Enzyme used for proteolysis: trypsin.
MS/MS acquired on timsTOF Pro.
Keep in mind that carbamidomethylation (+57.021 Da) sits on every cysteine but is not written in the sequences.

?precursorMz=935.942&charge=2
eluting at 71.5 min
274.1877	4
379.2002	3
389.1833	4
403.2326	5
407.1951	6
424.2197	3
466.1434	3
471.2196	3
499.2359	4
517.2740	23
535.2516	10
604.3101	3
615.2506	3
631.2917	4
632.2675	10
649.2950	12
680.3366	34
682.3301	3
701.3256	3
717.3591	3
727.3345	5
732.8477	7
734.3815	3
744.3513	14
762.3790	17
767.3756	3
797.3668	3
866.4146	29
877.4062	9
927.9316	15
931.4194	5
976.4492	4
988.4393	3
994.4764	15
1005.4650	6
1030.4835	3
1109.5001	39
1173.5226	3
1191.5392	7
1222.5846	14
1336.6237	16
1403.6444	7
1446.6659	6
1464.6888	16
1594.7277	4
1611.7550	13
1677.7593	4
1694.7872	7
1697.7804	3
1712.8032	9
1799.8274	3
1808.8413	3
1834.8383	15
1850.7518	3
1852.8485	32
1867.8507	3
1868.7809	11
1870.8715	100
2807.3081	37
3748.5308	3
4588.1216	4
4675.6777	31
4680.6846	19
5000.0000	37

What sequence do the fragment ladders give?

With m/z 935.942 and charge 2+, the precursor has a neutral mass of 1869.869 Da.

The y series is read from the C-terminus and starts from water plus a proton (19.018):
y2 274.1877: +255.1699 = a gap that fits R + V (order open)
y3 403.2326: +129.0449 = E
y4 517.2740: +114.0414 = N
y5 680.3366: +163.0626 = Y
y6 866.4146: +186.0780 = W
y7 994.4764: +128.0618 = Q
y8 1109.5001: +115.0237 = D
y9 1222.5846: +113.0845 = L/I
y10 1336.6237: +114.0391 = N
y11 1464.6888: +128.0651 = Q
y12 1611.7550: +147.0662 = F
y13 1712.8032: +101.0482 = T
y14 1799.8274: +87.0242 = S
Interval from the last y ion to the full peptide (MH+): 71.05 = A

b ions: N-terminus first, starting mass one proton (1.007):
b 407.1951: +406.1878 = a gap (residues unknown)
b 535.2516: +128.0565 = Q
b 649.2950: +114.0434 = N
b 762.3790: +113.0840 = L/I
b 877.4062: +115.0272 = D
b 1005.4650: +128.0588 = Q
b 1191.5392: +186.0742 = W

Result: ASTFQNLDQWYNE[255.1699 Da], incomplete where a mass is shown. L is written for L/I.

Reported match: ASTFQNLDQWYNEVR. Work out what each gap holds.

VR accounts for the 255.1699 gap (calc. 255.170).
Whole peptide: calculated 1869.865 Da, measured 1869.869.

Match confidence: very high
Assignments: 1870.8715 prec; 1109.5001 y8; 680.3366 y5; 866.4146 y6; 517.2740 y4; 762.3790 b7; 1336.6237 y10; 1464.6888 y11; 994.4764 y7; 1222.5846 y9; 1611.7550 y12; 649.2950 b6; 535.2516 b5; 632.2675 b6-NH3; 877.4062 b8; 1712.8032 y13; 732.8477 y11^2; 1191.5392 b10; 1694.7872 y13-H2O; 1446.6659 y11-H2O; 1005.4650 b9; 407.1951 b4; 403.2326 y3; 274.1877 y2; 1594.7277 y12-NH3; 389.1833 b4-H2O; 379.2002 a4; 988.4393 b9-NH3; 1799.8274 y14; 471.2196 internal QNLD; 734.3815 a7